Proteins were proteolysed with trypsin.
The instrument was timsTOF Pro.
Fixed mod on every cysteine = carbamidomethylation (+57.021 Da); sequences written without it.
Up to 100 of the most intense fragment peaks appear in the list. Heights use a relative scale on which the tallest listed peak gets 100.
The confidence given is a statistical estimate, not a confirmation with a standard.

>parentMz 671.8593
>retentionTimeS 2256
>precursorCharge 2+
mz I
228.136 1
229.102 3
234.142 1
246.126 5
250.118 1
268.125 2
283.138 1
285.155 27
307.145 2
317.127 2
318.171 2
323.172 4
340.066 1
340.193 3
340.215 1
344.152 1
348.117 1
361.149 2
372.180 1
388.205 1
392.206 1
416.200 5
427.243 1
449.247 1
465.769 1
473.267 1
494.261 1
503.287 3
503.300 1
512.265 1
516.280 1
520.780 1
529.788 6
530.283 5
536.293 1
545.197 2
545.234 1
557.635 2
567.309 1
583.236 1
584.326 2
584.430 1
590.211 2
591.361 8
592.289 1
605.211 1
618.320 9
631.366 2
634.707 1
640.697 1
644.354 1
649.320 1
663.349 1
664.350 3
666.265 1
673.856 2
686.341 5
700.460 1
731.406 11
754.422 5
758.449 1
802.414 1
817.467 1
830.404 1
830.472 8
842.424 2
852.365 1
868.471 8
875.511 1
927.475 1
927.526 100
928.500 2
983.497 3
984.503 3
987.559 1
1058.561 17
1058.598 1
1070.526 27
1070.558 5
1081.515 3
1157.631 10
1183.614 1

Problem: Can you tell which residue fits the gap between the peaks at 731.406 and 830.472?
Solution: The spacing comes out at 99.066. That corresponds to valine (V), residue mass 99.068.

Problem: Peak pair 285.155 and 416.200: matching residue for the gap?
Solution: Taking the difference yields 131.045, in agreement with methionine (M), residue mass 131.040.

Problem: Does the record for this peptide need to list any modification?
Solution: Modifications to report: none.

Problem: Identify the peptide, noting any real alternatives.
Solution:
  GQVMPVIDLSQR (99%)

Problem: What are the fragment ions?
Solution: y4 503.30, y5 618.32, y6 731.41, y7 830.47, y8 927.53, y9 1058.56, y9^2 529.79, y10 1157.63, b3 285.16, b4 416.20, y9-18^2 520.78, b3-17 268.13, p-17^2 663.35, int. QV 228.14, int. MP 229.10
Another precursor seems to contribute: CLSDNYGFLVR (2+), giving y5 591.36, y6 754.42, y7 868.47, y8 983.50, y9 1070.53, y10 1183.61